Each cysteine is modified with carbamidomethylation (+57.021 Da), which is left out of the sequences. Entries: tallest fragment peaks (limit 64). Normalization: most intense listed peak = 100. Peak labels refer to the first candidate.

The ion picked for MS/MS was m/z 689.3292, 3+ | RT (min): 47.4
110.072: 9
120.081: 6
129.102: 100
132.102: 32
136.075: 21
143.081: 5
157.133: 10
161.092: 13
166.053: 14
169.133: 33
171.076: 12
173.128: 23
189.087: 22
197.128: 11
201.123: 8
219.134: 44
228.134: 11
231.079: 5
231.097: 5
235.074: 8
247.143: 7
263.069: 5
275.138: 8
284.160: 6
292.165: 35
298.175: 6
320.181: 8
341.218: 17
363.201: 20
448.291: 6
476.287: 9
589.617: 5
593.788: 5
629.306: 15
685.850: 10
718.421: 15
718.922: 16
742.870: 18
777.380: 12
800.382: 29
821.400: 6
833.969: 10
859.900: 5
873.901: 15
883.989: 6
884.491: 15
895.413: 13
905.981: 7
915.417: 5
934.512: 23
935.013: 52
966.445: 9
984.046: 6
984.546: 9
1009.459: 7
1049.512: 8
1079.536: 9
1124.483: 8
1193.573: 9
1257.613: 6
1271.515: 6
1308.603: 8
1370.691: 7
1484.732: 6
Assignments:
132.10: y1 +I
219.13: y2 +S
320.18: y3 +T
292.17: b2 +YK
363.20: b3 +A
476.29: b4 +I
821.40: b7 +SEE
1049.51: b9 +LD
593.79: b10++ +H
1257.61: b11 +A
629.31: b11++
1370.69: b12 +L
685.85: b12++
1484.73: b13 +N
742.87: b13++
800.38: b14++ +D
873.90: b15++ +M[+15.9949]
201.12: y2-H2O
275.14: b2-NH3
915.42: b16-H2O++
448.29: a4
110.07: immonium H
136.08: immonium Y
What it could be:
1) YKAISEELDHALNDM[+15.9949]TSI | near certain
Chemical formula: C88H140N22O33S
Calculated monoisotopic mass: 2064.9674 Da
Precursor mass error: -0.8 ppm
Share of listed intensity explained: 37%
Cleavages seen: 13 of 17
Precursor neutral mass: 2064.966 Da
Order taken from the database: Y1-K2, S5-E7, L8-D9

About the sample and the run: Source organism: Homo sapiens. The sample: material: right atrium biopsy; clinical group: mitral valve regurgitation; fraction: 12. The enzyme used for digestion was trypsin. For these measurements the instrument was Q Exactive and fragmentation was done by HCD.